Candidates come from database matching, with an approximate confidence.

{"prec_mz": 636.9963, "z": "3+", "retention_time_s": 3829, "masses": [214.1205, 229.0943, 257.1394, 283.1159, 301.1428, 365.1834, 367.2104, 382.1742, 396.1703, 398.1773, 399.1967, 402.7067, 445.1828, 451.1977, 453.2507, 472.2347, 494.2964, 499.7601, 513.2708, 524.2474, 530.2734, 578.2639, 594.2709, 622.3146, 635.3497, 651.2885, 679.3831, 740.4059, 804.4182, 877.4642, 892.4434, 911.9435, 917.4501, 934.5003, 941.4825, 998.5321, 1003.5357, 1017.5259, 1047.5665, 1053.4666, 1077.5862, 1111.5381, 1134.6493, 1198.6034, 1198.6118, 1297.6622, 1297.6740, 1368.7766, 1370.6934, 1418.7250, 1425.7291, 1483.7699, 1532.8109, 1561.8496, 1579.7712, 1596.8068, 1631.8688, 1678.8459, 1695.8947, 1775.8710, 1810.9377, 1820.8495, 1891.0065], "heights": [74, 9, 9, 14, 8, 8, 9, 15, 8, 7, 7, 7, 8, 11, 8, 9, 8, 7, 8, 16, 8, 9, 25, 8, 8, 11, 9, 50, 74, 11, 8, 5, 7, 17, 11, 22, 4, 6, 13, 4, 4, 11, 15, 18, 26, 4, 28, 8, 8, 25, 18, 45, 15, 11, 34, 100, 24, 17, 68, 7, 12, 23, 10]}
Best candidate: VNVNGGAVSLGHPIGM[Oxidation]SGAR
Match probability: 90%
Modified residues: oxidation on M16 | Formula: C79H133N27O26S | Monoisotopic mass: 1907.9636 Da | Precursor error: +1.8 ppm | Intensity explained: 56% | Bond coverage: 8 of 19 | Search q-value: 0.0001 | Residues the ladder does not order: V1-N2, N4-G5, G6-A7, S9-G11, P13-I14, G15-R20
Peaks accounted for:
  1596.8068 y17
  804.4182 y8
  214.1205 b2
  1695.8947 y18
  740.4059 y8-CH4SO
  1579.7712 y17-NH3
  1297.6740 y13
  594.2709 y6
  1631.8688 y18-CH4SO
  1198.6034 y12
  1425.7291 y15
  1678.8459 y18-NH3
  524.2474 b6-NH3
  1532.8109 y17-CH4SO
  941.4825 y9
  877.4642 y9-CH4SO
  229.0943 int(NGG)
  530.2734 y6-CH4SO
  402.7067 y8 2+

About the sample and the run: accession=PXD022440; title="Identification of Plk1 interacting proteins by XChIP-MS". Sample species: Xenopus laevis. The sample: material: chromatin immunoprecipitate from sperm nuclei replicated in egg extract; extract: formaldehyde cross-linked chromatin immunoprecipitation, in-gel tryptic digest. The enzyme used for digestion was trypsin. For these measurements the instrument was TripleTOF 4600.